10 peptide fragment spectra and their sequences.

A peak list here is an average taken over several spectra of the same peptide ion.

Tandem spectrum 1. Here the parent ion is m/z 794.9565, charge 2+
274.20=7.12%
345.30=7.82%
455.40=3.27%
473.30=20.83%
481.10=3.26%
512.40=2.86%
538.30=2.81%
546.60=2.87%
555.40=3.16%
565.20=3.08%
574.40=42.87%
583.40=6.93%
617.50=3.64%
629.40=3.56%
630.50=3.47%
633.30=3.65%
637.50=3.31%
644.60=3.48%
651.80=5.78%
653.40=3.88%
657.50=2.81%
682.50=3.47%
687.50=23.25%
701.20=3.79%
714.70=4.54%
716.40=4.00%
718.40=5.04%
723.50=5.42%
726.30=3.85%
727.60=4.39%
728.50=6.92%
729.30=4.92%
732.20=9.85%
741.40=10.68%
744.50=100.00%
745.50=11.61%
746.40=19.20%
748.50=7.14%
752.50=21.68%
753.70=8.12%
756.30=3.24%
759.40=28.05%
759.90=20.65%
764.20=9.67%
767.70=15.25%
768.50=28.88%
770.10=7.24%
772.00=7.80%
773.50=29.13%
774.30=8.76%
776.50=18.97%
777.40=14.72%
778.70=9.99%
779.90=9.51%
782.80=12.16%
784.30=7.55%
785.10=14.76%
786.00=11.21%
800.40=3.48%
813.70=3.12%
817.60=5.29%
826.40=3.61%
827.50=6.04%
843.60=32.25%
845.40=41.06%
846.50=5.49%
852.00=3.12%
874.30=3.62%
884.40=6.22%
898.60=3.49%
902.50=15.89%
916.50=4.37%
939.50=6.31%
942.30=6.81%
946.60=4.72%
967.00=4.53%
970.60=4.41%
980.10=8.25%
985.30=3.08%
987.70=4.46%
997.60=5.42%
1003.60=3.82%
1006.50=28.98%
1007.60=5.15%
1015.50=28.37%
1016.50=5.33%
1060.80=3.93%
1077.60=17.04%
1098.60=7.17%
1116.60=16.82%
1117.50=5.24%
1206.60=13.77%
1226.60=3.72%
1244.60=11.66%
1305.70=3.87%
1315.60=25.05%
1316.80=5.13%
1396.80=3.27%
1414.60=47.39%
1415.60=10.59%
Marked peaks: y2 +VR 274.20; y3 +A 345.30; y4 +Q 473.30; y5 +T 574.40; y6 +I 687.50; y7 +G 744.50; y8 +V 843.60; y9 +Y 1006.50; y10 +A 1077.60; y11 +E 1206.60; y12 +V 1305.70; b5 512.40; b6 +A 583.40; b7 +Y 746.40; b8 +V 845.40; b9 +G 902.50; b10 +I 1015.50; b11 +T 1116.60; b12 +Q 1244.60; b13 +A 1315.60; b14 +V 1414.60; y8-NH3 826.40; b6-H2O 565.20; b7-H2O 728.50; b8-H2O 827.50; b9-H2O 884.40; b10-H2O 997.60; b11-H2O 1098.60; b12-H2O 1226.60; b14-H2O 1396.80; a6 555.40; y7 iso1 745.50; b8 iso1 846.50; y9 iso1 1007.60; b10 iso1 1016.50; b11 iso1 1117.50; b14 iso1 1415.60
Best match: LGIVEAYVGITQAVR (99%)
Elemental formula: C72H121N19O21
Cleavages seen: 12 of 14
Source protein: Importin subunit beta-1 (kap95, O13864)

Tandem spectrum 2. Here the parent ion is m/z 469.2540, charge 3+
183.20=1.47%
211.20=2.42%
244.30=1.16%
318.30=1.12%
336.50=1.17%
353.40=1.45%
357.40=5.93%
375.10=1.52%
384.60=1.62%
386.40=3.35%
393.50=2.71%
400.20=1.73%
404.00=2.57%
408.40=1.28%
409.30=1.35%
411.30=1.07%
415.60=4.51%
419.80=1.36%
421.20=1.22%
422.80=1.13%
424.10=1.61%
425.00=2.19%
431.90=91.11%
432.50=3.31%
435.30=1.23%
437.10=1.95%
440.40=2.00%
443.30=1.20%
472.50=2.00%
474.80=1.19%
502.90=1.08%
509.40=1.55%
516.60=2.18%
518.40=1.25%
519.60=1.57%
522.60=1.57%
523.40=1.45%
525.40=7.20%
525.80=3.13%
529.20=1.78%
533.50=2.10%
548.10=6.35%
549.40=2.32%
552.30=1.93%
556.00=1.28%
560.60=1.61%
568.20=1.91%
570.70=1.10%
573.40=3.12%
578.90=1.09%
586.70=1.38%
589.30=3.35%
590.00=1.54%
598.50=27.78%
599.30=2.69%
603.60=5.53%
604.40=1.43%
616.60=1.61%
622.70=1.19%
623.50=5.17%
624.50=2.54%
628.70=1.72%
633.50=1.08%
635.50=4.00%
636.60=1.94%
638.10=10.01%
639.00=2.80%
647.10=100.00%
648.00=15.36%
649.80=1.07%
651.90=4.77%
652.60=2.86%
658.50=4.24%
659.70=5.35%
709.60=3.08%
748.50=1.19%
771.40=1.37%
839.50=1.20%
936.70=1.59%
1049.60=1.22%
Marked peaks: y3 +LPK 357.40; y4 +D 472.50; y5 +W 658.50; y6^2 +L 386.40; y9^2 +GEH 548.10; y10^2 +T 598.50; y11^2 +P 647.10; y11^3 431.90; b2 +IP 211.20; b6 635.50; b9^2 +LWD 525.40; y11-H2O^2 638.10; b6 iso1 636.60
Best match: IPTGEHLWDLPK (99%)
Elemental formula: C66H100N16O18
Cleavages seen: 7 of 11
Source protein: Protein-lysine N-methyltransferase rrg1 (rrg1, P40389)

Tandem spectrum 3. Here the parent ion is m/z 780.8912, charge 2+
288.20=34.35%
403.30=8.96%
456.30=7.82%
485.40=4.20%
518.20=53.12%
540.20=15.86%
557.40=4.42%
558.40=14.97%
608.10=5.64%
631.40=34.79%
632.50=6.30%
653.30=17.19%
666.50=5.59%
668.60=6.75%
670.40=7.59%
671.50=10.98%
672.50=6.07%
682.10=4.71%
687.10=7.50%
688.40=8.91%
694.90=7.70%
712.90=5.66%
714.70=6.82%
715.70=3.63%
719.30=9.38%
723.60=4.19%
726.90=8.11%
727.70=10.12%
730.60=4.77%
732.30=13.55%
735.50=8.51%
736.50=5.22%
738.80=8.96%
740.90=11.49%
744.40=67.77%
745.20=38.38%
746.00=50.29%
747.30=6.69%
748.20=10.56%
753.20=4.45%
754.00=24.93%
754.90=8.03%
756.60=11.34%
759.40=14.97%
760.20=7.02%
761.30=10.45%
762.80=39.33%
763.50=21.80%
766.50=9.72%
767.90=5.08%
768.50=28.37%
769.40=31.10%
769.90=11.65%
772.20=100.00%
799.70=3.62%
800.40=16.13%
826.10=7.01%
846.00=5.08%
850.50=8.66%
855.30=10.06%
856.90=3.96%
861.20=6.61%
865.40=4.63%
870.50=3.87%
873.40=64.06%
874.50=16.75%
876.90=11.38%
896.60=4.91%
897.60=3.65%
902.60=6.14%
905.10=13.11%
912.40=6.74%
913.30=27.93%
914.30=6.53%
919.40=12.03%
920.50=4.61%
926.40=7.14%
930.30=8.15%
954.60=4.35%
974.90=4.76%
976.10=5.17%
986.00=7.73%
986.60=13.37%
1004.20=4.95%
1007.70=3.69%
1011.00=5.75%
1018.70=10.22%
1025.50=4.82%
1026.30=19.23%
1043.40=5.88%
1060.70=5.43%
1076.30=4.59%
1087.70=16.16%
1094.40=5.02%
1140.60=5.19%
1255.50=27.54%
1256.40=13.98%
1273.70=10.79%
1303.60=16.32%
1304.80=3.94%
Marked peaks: y2 +IR 288.20; y3 +D 403.30; y4 +D 518.20; y5 +I 631.40; y6 +L 744.40; y7 +E 873.40; y8 +I 986.60; y9 +T 1087.70; y11 +TD 1303.60; b6 688.40; b8 +EL 930.30; b11 +IDD 1273.70; b4-H2O 456.30; b7-NH3 800.40; b8-H2O 912.40; b8-NH3 913.30; b9-H2O 1025.50; b10-H2O 1140.60; b11-H2O 1255.50; prec-H2O^2 772.20; y5 iso1 632.50; y7 iso1 874.50; b8-NH3 iso1 914.30; b11-H2O iso1 1256.40
Best match: QETDTIELIDDIR (99%)
Elemental formula: C65H109N17O27
Cleavages seen: 9 of 12
Source protein: BTB/POZ domain-containing protein 3 (btb3, Q10225)

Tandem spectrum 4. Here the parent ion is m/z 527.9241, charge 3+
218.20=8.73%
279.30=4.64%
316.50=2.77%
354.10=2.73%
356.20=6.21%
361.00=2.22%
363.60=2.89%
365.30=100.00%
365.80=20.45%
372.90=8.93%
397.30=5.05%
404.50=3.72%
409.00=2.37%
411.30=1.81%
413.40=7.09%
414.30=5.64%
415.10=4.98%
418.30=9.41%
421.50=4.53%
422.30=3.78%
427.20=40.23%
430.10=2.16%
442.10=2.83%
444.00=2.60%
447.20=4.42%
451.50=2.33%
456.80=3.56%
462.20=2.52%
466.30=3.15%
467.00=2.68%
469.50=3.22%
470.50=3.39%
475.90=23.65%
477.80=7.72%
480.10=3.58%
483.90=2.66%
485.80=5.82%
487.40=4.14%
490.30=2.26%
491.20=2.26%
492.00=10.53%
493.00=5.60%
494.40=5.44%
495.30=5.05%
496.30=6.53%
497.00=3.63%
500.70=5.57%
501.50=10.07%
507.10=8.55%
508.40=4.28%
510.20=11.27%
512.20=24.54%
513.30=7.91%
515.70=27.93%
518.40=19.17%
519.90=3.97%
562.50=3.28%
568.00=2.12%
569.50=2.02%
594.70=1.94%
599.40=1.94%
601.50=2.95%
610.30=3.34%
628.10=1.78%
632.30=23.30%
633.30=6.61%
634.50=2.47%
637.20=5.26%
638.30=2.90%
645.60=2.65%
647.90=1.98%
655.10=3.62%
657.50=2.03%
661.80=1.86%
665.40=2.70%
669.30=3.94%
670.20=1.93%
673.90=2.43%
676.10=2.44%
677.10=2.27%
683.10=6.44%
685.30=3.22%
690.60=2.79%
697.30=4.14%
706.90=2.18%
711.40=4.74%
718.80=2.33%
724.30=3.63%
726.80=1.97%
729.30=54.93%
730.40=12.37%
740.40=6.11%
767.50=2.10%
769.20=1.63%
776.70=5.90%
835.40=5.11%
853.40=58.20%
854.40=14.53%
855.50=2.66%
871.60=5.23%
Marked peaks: y2 +AK 218.20; y6 632.30; y7 +P 729.30; y7^2 365.30; b6 724.30; b7 +E 853.40; b7^2 427.20; b8^2 +P 475.90; b7-H2O^2 418.30; y6 iso1 633.30; y7 iso1 730.40; b7 iso1 854.40
Best match: LLHIC(cam)SEPPSDDAK (99%)
Elemental formula: C67H108N18O24S
Cleavages seen: 4 of 13
Source protein: 26S proteasome regulatory subunit rpn1 (rpn1, P87048)

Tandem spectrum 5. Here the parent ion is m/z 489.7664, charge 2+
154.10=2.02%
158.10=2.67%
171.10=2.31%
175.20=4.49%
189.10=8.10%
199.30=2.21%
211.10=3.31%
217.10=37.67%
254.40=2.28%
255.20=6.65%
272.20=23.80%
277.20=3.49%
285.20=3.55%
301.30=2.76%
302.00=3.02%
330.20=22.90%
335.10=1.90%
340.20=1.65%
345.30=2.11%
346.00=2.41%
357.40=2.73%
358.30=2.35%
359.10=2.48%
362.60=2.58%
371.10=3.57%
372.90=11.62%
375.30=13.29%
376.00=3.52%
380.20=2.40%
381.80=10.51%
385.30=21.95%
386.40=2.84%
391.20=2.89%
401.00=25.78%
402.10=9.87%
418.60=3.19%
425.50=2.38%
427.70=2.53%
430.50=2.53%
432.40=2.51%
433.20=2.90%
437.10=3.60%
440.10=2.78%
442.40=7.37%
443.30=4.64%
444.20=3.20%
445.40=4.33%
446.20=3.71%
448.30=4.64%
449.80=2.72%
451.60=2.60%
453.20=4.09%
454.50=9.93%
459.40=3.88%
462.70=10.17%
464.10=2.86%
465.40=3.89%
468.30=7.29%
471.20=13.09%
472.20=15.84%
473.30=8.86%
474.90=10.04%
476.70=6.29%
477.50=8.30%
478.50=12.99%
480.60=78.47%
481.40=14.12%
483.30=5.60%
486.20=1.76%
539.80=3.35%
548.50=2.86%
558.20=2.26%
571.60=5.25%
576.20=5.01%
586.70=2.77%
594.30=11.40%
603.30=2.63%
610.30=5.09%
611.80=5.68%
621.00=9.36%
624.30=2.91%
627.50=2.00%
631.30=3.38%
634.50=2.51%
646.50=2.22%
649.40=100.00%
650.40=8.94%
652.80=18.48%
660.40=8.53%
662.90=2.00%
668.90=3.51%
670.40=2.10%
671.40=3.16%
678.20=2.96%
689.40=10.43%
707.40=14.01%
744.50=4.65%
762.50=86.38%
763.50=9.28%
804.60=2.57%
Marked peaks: y1 +R 175.20; y2 +P 272.20; y3 +L 385.30; y5 +YT 649.40; y6 +I 762.50; y6^2 381.80; b2 +SE 217.10; b3 +I 330.20; b5 +YT 594.30; b6 +L 707.40; y1-NH3 158.10; y2-NH3 255.20; y4-H2O 468.30; y6-H2O 744.50; b6-H2O 689.40; a2 189.10; prec-H2O^2 480.60; y3 iso1 386.40; y5 iso1 650.40; y6 iso1 763.50
Best match: SEIYTLPR (99%)
Elemental formula: C44H71N11O14
Cleavages seen: 5 of 7
Source protein: U3 small nucleolar RNA-associated protein 20 (utp20, O60055)

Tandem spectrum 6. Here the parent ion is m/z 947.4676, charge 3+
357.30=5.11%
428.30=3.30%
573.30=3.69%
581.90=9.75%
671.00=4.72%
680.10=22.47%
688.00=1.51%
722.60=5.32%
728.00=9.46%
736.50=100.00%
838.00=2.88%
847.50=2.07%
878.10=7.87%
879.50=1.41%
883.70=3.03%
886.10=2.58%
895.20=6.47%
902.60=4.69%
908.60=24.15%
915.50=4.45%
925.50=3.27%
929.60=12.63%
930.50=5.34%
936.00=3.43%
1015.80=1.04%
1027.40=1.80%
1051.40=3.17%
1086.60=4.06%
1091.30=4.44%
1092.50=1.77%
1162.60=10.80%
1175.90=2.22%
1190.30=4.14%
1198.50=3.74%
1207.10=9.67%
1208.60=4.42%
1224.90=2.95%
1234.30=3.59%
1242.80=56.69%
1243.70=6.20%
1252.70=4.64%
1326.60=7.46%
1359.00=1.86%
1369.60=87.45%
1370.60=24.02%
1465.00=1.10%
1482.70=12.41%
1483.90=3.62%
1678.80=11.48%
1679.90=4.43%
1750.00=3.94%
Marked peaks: y4 357.30; y5 +A 428.30; y13 1086.60; y16 +PDA 1369.60; y17 +I 1482.70; y19 +PV 1678.80; y20 +A 1750.00; y23^2 +RPV 1051.40; y25^2 +YN 1190.30; b7 895.20; b9 +PV 1091.30; b10^2 +A 581.90; b12^2 +PV 680.10; b13^2 +I 736.50; b24^2 1207.10; b25^2 +A 1242.80; b27^2 +PA 1326.60; b10 or b23-H2O^2 1162.60; b9 iso1 1092.50; y16 iso1 1370.60; y19 iso1 1679.90
Best match: M(ox)NAEYNRPVAPVIPDAPASGSTSAAPAAV (90%)
Elemental formula: C122H194N34O42S
Cleavages seen: 11 of 28
Source protein: Mitochondrial import inner membrane translocase subunit tim17 (tim17, P87130)

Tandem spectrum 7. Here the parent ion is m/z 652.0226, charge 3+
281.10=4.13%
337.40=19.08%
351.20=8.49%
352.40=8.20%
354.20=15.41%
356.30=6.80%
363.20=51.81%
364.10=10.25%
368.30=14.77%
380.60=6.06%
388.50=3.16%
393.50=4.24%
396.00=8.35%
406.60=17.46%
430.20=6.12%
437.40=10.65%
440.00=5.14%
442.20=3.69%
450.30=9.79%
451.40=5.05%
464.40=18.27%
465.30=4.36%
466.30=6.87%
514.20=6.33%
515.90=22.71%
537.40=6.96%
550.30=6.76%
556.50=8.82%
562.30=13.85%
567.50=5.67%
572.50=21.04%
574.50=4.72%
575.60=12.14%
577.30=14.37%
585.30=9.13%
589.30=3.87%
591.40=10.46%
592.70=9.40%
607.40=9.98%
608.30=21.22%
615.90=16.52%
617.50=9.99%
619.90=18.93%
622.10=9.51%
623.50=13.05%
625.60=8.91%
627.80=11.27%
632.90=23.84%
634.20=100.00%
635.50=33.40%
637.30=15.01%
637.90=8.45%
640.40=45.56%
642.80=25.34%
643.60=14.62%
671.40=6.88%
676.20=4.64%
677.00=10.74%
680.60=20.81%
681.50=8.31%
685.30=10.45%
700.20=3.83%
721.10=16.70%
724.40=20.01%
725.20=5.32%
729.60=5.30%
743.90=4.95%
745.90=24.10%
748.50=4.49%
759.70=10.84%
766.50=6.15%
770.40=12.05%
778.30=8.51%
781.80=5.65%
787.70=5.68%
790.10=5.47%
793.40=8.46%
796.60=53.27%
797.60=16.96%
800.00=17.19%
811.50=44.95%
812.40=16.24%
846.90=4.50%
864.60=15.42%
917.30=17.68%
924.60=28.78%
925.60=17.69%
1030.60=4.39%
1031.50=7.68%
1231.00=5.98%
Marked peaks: y3 +SEK 363.20; y4 +T 464.40; y5 +I 577.30; y6 +F 724.40; y7 +S 811.50; y8 +I 924.60; y12^2 685.30; y13^2 +A 721.10; y15^2 +SA 800.00; y16^2 +E 864.60; b3 +LLE 356.30; b5 +SA 514.20; b6 +A 585.30; b8 +GQ 770.40; b10 +FI 1030.60; b10^2 515.90; b11^2 +I 572.50; b12^2 +S 615.90; b14^2 +FI 745.90; b15^2 +T 796.60; y7-H2O 793.40; b6-H2O 567.50; b13-H2O^2 680.60; b15-H2O^2 787.70; y3 iso1 364.10; y4 iso1 465.30; y7 iso1 812.40; y8 iso1 925.60
Best match: LLESAAGQFIISFITSEK (99%)
Elemental formula: C90H144N20O28
Cleavages seen: 11 of 17
Source protein: Importin beta-like protein kap111 (kap111, Q09796)

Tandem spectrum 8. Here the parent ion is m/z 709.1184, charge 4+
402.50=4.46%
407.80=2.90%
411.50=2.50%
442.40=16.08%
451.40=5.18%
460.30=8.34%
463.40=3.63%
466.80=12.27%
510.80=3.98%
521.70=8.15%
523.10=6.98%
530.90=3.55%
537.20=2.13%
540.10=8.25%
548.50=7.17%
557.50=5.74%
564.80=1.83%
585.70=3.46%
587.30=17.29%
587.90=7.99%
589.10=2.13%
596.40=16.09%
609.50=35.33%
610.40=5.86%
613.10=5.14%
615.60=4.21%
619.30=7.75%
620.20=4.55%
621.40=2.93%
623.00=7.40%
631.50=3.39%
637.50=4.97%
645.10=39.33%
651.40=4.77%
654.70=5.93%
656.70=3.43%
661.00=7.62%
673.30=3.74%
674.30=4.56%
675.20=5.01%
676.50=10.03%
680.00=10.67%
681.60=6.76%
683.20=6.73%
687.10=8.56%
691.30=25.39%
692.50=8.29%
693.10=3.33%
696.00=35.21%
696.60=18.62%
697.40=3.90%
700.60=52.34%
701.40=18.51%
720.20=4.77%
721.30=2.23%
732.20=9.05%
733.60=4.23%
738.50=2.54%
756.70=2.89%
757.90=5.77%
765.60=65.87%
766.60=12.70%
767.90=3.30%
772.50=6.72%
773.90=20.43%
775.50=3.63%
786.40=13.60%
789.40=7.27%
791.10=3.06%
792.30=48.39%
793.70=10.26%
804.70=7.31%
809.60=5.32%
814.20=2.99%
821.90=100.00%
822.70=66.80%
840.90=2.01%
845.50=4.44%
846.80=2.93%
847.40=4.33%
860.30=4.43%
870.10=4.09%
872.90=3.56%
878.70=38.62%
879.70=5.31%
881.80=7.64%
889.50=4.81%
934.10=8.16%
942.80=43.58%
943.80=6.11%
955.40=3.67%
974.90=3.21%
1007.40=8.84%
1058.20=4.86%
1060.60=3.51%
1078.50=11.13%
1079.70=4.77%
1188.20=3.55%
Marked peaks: y10^2 609.50; y11^2 +A 645.10; y13^2 +QL 765.60; y14^2 +I 821.90; y15^2 +L 878.70; y16^2 +Q 942.80; y17^2 +E 1007.40; y20^3 +PYT 792.30; b4 460.30; b9 1078.50; b10^2 +L 596.40; b13^2 +IQL 773.90; b9 iso1 1079.70
Best match: QAFLPYTEQLIQLAYEGIQIDHSR (99%)
Elemental formula: C129H197N33O39
Cleavages seen: 8 of 23
Source protein: Probable importin subunit beta-4 (kap123, O60100)

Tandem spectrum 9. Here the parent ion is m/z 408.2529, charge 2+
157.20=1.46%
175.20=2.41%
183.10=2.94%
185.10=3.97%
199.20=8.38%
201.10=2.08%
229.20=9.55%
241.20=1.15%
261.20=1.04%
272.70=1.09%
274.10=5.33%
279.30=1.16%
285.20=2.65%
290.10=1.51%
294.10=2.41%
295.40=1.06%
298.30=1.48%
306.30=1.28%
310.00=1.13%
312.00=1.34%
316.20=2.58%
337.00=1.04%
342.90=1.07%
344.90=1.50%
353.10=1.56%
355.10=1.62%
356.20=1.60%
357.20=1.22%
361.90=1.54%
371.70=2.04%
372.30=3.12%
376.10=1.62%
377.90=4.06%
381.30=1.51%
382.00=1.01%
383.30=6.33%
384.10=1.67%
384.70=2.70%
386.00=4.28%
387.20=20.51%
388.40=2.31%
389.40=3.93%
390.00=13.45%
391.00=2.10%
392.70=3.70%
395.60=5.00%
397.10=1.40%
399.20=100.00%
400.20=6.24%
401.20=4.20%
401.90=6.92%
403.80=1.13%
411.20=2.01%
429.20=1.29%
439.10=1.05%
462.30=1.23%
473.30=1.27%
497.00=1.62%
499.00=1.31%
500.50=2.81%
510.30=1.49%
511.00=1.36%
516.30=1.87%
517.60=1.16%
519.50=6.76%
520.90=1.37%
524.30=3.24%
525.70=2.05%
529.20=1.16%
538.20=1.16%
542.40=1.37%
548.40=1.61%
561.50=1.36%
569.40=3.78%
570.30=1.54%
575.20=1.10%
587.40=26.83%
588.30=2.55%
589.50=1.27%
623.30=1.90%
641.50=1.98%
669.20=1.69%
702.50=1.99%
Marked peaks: y1 +R 175.20; y2 +V 274.10; y3 +I 387.20; y4 +L 500.50; y5 +S 587.40; b2 +LD 229.20; b3 +S 316.20; y5-H2O 569.40; b4-H2O 411.20; b5-H2O 524.30; a2 201.10; prec-H2O^2 399.20; y3 iso1 388.40; y5-H2O iso1 570.30; y5 iso1 588.30
Best match: LDSLIVR (99%)
Elemental formula: C36H66N10O11
Cleavages seen: 5 of 6
Source protein: SWI/SNF and RSC complexes subunit ssr3 (ssr3, Q9P7S3)

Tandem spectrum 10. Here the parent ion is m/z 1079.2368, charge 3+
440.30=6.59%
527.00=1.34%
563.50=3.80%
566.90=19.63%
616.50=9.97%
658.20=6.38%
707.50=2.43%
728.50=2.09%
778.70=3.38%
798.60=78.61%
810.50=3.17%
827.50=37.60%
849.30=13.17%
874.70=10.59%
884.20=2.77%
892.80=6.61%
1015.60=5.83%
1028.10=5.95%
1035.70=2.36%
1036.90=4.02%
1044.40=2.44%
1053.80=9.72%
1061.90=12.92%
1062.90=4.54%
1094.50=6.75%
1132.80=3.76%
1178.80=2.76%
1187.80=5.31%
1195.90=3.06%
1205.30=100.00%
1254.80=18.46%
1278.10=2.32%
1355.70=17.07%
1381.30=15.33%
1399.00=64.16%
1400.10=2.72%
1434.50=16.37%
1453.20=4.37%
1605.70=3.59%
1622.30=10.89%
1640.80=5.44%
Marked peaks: y6 707.50; y9 +TVQ 1035.70; y10 +P 1132.80; y10^2 566.90; y11^2 +V 616.50; y15^2 798.60; y16^2 +T 849.30; y17^2 +S 892.80; y20^2 +ASI 1028.10; y24^2 1205.30; y25^2 +V 1254.80; y27^2 +SN 1355.70; y28^2 +S 1399.00; b5 440.30; b8 +SSN 728.50; b9 +V 827.50; b12 +PAV 1094.50; b18 1640.80; b9-NH3 810.50
Best match: Q(pyro)ASAVSSNVPAVSASISTPPAVVPTVQHPQPTK (90%)
Elemental formula: C142H231N39O47
Cleavages seen: 13 of 32
Source protein: Actin cytoskeleton-regulatory complex protein pan1 (pan1, Q10172)

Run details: Organism(s): Schizosaccharomyces pombe. Note that fragmentation was by CID. Fragment masses are of low resolution, good to about 0.5 m/z.